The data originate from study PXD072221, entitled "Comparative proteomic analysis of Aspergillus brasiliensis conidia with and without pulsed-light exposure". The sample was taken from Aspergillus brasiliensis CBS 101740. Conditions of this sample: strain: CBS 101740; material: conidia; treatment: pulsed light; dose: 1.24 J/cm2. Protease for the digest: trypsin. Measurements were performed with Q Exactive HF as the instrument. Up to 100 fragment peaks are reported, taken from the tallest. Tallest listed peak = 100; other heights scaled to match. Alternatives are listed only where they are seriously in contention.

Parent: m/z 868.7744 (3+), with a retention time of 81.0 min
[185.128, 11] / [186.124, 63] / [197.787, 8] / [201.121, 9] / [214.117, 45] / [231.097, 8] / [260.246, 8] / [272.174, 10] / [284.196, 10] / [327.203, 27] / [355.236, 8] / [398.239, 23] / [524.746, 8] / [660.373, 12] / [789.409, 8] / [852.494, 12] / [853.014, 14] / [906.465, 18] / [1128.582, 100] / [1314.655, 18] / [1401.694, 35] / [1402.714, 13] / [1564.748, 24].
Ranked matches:
- NVIAVALETEYSWPEIEELKDR (fairly high, 90%)
PTMs: none | Molecular formula: C117H182N28O39 | Explained intensity: 78% | Cleavages seen: 9 of 21 | Source protein: 60S acidic ribosomal protein P0 (ASPBRDRAFT_120598, A0A1L9UU18)
Peaks accounted for: int IA (185.128) | a(2) (186.124) | b(2) (214.117) | int ET (231.097) | int VIA (284.196) | b(3) (327.203) | b(4) (398.239) | y(5) (660.373) | y(6) (789.409) | y(9) (1128.582) | y(10) (1314.655) | y(11) (1401.694) | y(12) (1564.748)